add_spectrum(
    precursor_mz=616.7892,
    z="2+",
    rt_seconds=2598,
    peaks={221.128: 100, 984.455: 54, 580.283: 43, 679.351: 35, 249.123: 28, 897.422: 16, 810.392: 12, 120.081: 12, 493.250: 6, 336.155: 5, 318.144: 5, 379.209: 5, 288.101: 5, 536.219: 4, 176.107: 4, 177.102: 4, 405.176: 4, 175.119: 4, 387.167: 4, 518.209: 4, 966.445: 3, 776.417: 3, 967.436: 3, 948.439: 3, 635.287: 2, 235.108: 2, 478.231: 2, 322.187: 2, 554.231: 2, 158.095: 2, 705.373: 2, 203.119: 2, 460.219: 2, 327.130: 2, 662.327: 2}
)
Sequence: TFSSMVSNGFR
Estimated confidence: firm
Mods: none | Molecular formula: C53H81N15O17S | Theoretical neutral mass: 1231.5656 Da | Bond coverage: 9 of 10 | Protein match: Transferrin receptor protein 2 (TFR2, Q9UP52) | Neutral mass: 1231.564 Da | Stretches of unproven order: T1-F2
Explained peaks:
- immonium F, 120.081
- y1, 175.119
- a2, 221.128
- internal FS, 235.108
- b2, 249.123
- b3-H2O, 318.144
- y2, 322.187
- b3, 336.155
- y3, 379.209
- b4-H2O, 405.176
- y4, 493.250
- b5-H2O, 536.219
- b5, 554.231
- y5, 580.283
- b6-H2O, 635.287
- y6-NH3, 662.327
- y6, 679.351
- y7, 810.392
- y8, 897.422
- y9-H2O, 966.445
- y9-NH3, 967.436
- y9, 984.455

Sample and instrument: organism=Homo sapiens. The sample was digested using trypsin. Ions fragmented via HCD.